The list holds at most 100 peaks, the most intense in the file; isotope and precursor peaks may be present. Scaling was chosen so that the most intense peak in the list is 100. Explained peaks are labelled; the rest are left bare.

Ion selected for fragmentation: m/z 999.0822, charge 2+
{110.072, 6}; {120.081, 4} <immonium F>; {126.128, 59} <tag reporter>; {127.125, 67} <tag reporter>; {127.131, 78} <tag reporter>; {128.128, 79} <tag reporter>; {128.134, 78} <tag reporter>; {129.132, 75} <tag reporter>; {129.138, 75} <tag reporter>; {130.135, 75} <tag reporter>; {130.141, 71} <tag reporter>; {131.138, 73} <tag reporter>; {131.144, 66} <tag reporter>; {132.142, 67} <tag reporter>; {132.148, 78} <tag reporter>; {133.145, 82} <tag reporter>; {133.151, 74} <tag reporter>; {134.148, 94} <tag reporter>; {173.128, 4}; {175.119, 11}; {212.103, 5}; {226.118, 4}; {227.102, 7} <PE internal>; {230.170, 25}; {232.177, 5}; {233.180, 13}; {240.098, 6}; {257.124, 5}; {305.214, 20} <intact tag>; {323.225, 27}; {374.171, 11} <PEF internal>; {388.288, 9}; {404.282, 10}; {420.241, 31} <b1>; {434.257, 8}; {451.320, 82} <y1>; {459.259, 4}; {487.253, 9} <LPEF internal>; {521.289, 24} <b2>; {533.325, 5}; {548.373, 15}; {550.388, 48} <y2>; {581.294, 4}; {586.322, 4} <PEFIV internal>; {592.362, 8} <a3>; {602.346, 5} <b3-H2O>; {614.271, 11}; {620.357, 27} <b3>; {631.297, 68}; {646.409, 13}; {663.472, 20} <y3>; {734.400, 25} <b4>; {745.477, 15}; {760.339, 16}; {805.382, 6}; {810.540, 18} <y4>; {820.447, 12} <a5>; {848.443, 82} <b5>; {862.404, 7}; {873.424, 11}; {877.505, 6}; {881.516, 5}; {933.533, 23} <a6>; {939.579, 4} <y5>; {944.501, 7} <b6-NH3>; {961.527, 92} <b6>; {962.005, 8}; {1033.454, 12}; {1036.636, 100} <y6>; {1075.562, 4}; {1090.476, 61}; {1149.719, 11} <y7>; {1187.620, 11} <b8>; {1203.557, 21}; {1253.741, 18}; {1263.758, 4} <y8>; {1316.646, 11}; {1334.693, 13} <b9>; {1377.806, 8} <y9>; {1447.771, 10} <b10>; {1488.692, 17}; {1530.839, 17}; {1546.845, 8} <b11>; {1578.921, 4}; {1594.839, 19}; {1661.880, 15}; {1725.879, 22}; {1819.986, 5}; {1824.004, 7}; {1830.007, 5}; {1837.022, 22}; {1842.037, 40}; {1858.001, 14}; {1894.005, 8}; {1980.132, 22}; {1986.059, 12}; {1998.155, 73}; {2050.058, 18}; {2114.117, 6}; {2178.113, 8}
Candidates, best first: {"(+304.21)-DTVNNLPEFIVK(+304.21)": 0.99}
PTMs: a TMTpro tag on the N-terminus and a TMTpro tag on K12
Molecular formula: C79[13C]14H151N17[15N]4O26
Theoretical neutral mass: 1996.1490 Da
Precursor mass error: +0.4 ppm
Matched intensity: 71%
Bond coverage: 11 of 11
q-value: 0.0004
Source protein: Plexin-B2 (LOC103064452, A0A9F3QTY3)
Protein's organism: Python bivittatus
Stretches of unproven order: none

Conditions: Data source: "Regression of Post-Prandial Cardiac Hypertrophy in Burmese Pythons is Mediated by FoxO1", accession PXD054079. The sample was sourced from Python bivittatus. Sample details: material: heart ventricle tissue; mixed: pooled feeding timepoints (TMT multiplex). The sample was digested using trypsin. MS/MS acquired on Q Exactive HF-X. Processing: isotope clusters collapsed and converted to charge 1; other peaks left as measured.